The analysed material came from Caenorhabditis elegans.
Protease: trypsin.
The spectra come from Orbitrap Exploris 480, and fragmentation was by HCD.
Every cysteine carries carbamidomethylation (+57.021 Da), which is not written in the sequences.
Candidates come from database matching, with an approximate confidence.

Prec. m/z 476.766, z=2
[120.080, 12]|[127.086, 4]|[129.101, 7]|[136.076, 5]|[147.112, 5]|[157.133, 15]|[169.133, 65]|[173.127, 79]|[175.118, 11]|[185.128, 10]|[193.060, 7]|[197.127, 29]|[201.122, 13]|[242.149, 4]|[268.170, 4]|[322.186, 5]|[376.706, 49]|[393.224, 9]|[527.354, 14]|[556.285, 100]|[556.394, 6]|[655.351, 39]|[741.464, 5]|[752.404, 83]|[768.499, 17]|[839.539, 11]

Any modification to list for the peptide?
Modifications to report: none.

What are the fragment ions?
175.118 (y1), 322.186 (y2), 393.224 (y3), 556.285 (y4), 655.351 (y5), 752.404 (y6), 376.706 (y6++), 201.122 (b2), 173.127 (a2), 169.133 (int PV-CO), 197.127 (int PV), 120.080 (F immonium), 136.076 (Y immonium)

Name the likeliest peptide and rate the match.
SLPVYAFR - 0.99

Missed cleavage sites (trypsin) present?
Zero.